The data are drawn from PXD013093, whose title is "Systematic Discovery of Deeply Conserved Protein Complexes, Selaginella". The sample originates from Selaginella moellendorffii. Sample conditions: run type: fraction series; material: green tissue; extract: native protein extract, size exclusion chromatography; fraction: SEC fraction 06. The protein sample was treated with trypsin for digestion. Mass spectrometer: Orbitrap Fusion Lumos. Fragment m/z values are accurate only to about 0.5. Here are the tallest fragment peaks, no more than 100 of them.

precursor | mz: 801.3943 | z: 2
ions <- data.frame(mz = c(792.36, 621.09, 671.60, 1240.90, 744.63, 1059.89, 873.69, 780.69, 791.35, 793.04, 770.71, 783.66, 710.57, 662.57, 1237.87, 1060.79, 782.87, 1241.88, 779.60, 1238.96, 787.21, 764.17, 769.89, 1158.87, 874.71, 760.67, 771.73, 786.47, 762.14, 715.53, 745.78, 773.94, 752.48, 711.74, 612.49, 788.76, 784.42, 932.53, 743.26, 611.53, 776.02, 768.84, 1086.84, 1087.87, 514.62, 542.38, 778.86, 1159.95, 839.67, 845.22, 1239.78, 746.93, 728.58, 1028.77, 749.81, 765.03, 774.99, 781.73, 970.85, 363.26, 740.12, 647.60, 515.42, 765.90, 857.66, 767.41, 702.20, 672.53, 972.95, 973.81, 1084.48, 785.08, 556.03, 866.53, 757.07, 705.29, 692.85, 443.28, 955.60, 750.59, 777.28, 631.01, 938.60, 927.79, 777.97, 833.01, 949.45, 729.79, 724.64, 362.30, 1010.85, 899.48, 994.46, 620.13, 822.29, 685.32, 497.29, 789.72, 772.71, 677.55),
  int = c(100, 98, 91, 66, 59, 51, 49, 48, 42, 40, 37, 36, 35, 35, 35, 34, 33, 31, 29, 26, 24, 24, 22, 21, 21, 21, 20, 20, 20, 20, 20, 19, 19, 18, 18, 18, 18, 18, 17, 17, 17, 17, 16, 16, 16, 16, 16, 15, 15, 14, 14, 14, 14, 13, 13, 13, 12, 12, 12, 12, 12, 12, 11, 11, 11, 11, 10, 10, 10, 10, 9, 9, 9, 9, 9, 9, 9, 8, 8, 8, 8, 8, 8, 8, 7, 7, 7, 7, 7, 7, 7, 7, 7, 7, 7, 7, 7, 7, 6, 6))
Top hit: LFTPDEHDTALSQK [99%]
Mods: none
Chemical formula: C70H108N18O25
Calculated mass: 1600.7733 Da
Precursor mass error: +0.5 ppm
Intensity explained: 16%
Backbone bonds with an ion: 3 of 13
Residues the ladder does not order: L1-F2, T3-E6, H7-D8, T9-K14
Ion assignments:
  899.48 y8
  671.60 y12++
  955.60 b8
  685.32 b6-H2O
  822.29 b7-H2O
  621.09 y11++ or b11++
  792.36 precursor-H2O++